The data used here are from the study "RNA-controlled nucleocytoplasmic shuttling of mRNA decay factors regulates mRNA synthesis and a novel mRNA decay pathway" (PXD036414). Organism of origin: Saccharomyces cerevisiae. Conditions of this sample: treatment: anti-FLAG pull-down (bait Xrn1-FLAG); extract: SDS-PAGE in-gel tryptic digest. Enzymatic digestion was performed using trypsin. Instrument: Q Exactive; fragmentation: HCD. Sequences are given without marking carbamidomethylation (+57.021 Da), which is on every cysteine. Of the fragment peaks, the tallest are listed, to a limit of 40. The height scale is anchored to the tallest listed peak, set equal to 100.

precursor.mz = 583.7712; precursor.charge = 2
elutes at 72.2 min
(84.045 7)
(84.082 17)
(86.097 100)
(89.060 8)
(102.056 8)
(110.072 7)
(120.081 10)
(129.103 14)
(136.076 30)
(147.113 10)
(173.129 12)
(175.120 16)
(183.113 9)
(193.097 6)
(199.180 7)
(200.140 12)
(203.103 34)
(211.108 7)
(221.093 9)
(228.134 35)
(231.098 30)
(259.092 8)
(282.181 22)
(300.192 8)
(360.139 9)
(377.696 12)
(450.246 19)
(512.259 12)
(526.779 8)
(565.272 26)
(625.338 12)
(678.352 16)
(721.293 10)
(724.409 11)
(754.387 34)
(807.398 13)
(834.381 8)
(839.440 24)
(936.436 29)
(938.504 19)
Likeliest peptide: TEEEIDGAFR, probability 99%
Modifications: none; Theoretical neutral mass: 1165.5251 Da; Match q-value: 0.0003; Protein match: Protein SEY1 (SEY1, Q99287); Precursor neutral mass: 1165.528 Da
Annotation: 86.097 is imm L/I, 203.103 is a2+, 231.098 is b2+, 936.436 is y8+, 565.272 is y5+, 450.246 is y4+, 678.352 is y6+, 175.120 is y1+, 807.398 is y7+, 120.081 is imm F, 360.139 is b3+, 259.092 is EE internal, 102.056 is imm E, 84.045 is imm E-H2O
Likely co-fragmented peptide: INVDVIHAER, charge 2, m/z 583.32; its peaks: 228.134 is b2+, 512.259 is y4+, 625.338 is y5+, 724.409 is y6+, 839.440 is y7+, 938.504 is y8+